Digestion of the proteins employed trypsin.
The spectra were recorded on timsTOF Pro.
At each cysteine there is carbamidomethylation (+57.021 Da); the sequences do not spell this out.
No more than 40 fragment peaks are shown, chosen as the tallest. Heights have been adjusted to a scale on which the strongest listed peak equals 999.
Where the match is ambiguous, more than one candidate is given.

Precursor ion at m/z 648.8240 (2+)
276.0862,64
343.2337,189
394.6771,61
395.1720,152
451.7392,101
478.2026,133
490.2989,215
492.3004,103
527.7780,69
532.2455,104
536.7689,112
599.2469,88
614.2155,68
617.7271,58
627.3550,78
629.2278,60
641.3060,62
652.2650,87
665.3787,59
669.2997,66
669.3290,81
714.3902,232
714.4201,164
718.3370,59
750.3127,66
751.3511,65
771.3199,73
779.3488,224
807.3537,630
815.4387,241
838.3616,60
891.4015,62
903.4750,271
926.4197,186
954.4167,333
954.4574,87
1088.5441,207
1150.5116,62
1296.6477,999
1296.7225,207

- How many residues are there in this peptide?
  It has 11 residues.

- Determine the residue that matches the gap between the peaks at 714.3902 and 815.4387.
  Subtraction gives 101.0485, which matches the residue mass of threonine (T) (101.0477).

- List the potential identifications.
  (pyro)-QPWSTSHFPVK
ID confidence: 99%

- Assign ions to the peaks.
  343.2337 y3; 395.1720 b3; 451.7392 y8^2+; 490.2989 y4; 627.3550 y5; 652.2650 b6-18; 714.3902 y6; 779.3488 a7; 807.3537 b7; 815.4387 y7; 954.4167 b8; 1088.5441 y9; 1150.5116 b10

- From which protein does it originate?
  Adhesive plaque matrix protein-like (LOC109055520, A0A8C1Q9V8, Cyprinus carpio), residues 630 to 640; the same sequence is also encoded elsewhere (other genes: 4).